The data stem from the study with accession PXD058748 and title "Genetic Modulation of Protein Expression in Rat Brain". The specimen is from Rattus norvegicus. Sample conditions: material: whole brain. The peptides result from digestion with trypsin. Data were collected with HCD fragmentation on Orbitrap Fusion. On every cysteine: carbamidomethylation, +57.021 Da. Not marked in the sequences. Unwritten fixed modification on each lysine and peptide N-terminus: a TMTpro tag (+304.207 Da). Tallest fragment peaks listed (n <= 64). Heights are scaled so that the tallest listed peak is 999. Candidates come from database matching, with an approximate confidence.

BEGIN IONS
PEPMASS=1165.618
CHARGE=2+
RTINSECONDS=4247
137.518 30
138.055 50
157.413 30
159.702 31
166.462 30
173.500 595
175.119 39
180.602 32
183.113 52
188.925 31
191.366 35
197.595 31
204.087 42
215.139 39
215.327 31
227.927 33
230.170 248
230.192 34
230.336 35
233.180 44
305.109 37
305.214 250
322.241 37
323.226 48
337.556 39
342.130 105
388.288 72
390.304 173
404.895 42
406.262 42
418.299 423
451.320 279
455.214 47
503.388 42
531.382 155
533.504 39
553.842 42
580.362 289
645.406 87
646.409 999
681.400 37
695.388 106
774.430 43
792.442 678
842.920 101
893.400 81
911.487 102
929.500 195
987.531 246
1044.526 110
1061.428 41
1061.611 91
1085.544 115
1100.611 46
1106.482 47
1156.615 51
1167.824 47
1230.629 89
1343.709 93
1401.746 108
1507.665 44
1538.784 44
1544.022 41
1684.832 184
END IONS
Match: LLDPEDISVDHPDEK (prob. 99%)
Elemental formula: C90[13C]14H166N20[15N]4O35
Intensity explained: 66%
Cleavages seen: 11 of 14
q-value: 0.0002
From protein: Spectrin beta chain (Sptbn1, A6JQC5)
Protein positions: 250-264
Taxon: Rattus norvegicus
Observed mass: 2329.221 Da
Residues whose order the peaks leave open: P4-D6, S8-V9
Peak assignments: y(1) 451.32 | y(2) 580.36 | y(3) 695.39 | y(4) 792.44 | y(5) 929.50 | y(6) 1044.53 | y(8) 1230.63 | y(9) 1343.71 | y(12) 1684.83 | y(12)^2 842.92 | b(1) 418.30 | b(2) 531.38 | b(3) 646.41 | b(6) 987.53 | b(7) 1100.61 | b(10) 1401.75 | y(4)-H2O 774.43 | y(5)-H2O 911.49 | a(1) 390.30 | a(2) 503.39 | p-H2O^2 1156.62 | internal DPE 342.13 | internal LDPE 455.21 | tag ion 305.21